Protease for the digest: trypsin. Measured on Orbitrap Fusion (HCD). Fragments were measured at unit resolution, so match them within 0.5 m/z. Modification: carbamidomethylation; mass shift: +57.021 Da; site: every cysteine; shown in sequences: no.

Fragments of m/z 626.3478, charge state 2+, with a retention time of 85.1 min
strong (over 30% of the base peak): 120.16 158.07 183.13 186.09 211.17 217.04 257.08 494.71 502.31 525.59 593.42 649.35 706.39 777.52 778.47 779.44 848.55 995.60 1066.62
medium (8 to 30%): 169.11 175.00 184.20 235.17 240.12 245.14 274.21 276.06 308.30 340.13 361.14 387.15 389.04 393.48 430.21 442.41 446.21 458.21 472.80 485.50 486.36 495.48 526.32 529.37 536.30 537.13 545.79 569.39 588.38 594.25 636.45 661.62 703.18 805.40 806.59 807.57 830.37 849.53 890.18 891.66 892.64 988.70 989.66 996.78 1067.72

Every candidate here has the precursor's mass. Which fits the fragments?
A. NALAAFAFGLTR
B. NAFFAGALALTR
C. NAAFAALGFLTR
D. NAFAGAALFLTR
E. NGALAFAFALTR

Choose C, NAAFAALGFLTR. Totals of matched b and y ions: 10 for A, 7 for B, 14 for C, 10 for D and 5 for E.

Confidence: firm, 99%
Peak labels:
y1 +R 175.00
y2 +T 276.06
y4 +FL 536.30
y5 +G 593.42
y6 +L 706.39
y7 +A 777.52
y8 +A 848.55
y9 +F 995.60
y10 +A 1066.62
y11(2+) +A 569.39
b2 +NA 186.09
b3 +A 257.08
b2-NH3 169.11
b3-NH3 240.12
b4-NH3 387.15
b5-NH3 458.21
a2 158.07
imm. F 120.16
y5 isotope 594.25
y8 isotope 849.53
y9 isotope 996.78
y10 isotope 1067.72